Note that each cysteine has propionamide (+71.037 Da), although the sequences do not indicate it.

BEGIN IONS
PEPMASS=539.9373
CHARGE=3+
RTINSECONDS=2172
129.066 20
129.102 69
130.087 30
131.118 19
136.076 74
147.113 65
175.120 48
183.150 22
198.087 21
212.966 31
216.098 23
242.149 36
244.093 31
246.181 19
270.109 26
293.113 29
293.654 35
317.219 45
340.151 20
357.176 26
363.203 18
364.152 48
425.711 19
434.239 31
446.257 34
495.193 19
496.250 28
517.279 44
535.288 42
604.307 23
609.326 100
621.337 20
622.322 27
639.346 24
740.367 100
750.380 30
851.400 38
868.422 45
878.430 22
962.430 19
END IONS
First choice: KAYATSQQMYEAVK
Conf.: 99%
Other candidates: none close
Modified residues: none
Elemental formula: C71H112N18O23S
Monoisotopic mass: 1616.7868 Da
Precursor error: +2.0 ppm
Backbone bonds with an ion: 11 of 13
Neutral mass: 1616.790 Da
Order not fixed by the main ion series: K1-Y3
Peak annotations: 129.102 = y1-H2O, 130.087 = y1-NH3, 136.076 = Imm-Y, 147.113 = y1, 198.087 = internal SQ-H2O, 216.098 = internal SQ, 246.181 = y2, 293.113 = internal YE, 317.219 = y3, 363.203 = b3, 364.152 = internal YEA, 425.711 = y7-H2O^2, 434.239 = b4, 446.257 = y4, 495.193 = internal MYEA, 517.279 = b5-H2O, 535.288 = b5, 604.307 = b6-H2O, 609.326 = y5, 622.322 = b6, 740.367 = y6, 750.380 = b7, 851.400 = y7-NH3, 868.422 = y7, 878.430 = b8

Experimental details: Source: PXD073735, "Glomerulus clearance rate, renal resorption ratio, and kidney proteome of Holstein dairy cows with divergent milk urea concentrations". Taxon: Bos taurus. Sample conditions: strain: German Holstein; material: kidney cortex and medulla; medium: total mixed ration, 15% crude protein. The sample was digested using trypsin. Data were collected on Q Exactive HF.